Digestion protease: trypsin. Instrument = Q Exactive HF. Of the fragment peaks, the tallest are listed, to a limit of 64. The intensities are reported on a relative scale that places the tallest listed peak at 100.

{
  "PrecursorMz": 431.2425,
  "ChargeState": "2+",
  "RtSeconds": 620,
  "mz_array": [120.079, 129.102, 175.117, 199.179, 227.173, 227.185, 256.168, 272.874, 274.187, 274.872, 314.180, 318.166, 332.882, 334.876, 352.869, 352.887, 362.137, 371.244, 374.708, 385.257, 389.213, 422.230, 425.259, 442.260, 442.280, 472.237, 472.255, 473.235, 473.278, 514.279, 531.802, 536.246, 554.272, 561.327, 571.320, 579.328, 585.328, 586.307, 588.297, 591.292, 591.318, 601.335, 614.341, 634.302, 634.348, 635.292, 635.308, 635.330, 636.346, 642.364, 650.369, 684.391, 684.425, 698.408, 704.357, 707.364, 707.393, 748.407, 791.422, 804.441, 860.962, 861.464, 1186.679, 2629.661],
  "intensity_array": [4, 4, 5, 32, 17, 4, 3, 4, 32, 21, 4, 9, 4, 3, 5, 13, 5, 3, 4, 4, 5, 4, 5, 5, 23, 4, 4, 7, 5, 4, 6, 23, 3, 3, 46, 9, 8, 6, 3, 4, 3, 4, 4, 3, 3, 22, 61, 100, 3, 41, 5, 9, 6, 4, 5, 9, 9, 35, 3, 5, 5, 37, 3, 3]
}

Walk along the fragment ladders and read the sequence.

The 2+ precursor at m/z 431.2425 corresponds to a neutral mass of 860.470 Da.

Take water plus a proton (19.018) as the start and read the y series from the C-terminus:
y1 175.117: +156.099 = R
y2 274.187: +99.070 = V
y3 389.213: +115.026 = D
y4 536.246: +147.033 = M(+15.99)
y5 635.308: +99.062 = V
y6 748.407: +113.099 = L/I
From the final y ion to the whole peptide (MH+): 113.07 = L/I

For the b series, read from the N-terminus and start from a proton (1.007):
b2 227.173: +226.166 = perhaps L/I + L/I
b4 473.278: +246.105 = maybe M(+15.99) + V; order not shown
b5 588.297: +115.019 = D
From the last b ion to the whole peptide (MH+ - H2O): 255.17 = maybe R + V; order not shown

The matched peptide reads IIVM(+15.99)DVR and has a calculated mass of 860.479 Da. The masses do not tell L from I, so that choice is not read from the ladders.

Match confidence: 0.90
Annotated peaks:
175.117,y(1)
199.179,a(2)
227.173,b(2)
274.187,y(2)
318.166,y(5) 2+
362.137,internal-VM(+15.99)D
374.708,y(6) 2+
389.213,y(3)
473.278,b(4)
536.246,y(4)
571.320,y(5)-CH4SO
588.297,b(5)
635.308,y(5)
748.407,y(6)